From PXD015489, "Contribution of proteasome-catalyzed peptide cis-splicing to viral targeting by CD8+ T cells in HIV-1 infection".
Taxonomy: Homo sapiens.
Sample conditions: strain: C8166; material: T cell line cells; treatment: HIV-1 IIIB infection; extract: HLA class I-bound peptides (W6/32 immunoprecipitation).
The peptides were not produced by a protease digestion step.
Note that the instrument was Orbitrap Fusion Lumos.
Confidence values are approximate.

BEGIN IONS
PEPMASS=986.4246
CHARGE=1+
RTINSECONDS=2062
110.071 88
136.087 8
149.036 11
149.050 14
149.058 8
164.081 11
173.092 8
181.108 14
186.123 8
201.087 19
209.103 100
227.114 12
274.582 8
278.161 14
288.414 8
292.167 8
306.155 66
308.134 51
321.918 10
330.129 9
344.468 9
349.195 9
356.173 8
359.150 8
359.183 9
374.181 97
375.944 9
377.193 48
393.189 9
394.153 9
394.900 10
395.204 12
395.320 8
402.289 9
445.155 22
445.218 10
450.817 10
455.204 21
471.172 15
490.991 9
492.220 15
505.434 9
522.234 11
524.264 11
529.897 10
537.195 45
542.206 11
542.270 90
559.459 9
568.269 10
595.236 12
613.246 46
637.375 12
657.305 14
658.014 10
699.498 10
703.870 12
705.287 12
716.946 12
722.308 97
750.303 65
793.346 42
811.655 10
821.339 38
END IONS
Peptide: AEEDPAHAF
Confidence in the match: 99%
Modified residues: none
Formula: C43H59N11O16
Theoretical neutral mass: 985.4141 Da
Mass error: +3.2 ppm
Matched intensity: 55%
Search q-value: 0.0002
Measured neutral mass: 985.417 Da
What each peak is:
m/z 110.071: immonium H
m/z 173.092: a2
m/z 201.087: b2
m/z 306.155: internal PAH
m/z 330.129: b3
m/z 356.173: y3-H2O
m/z 374.181: y3
m/z 377.193: internal PAHA
m/z 445.155: b4
m/z 445.218: y4
m/z 471.172: internal EEDP
m/z 542.206: b5
m/z 542.270: y5
m/z 595.236: b6-H2O
m/z 613.246: b6
m/z 722.308: a7
m/z 750.303: b7
m/z 793.346: a8
m/z 821.339: b8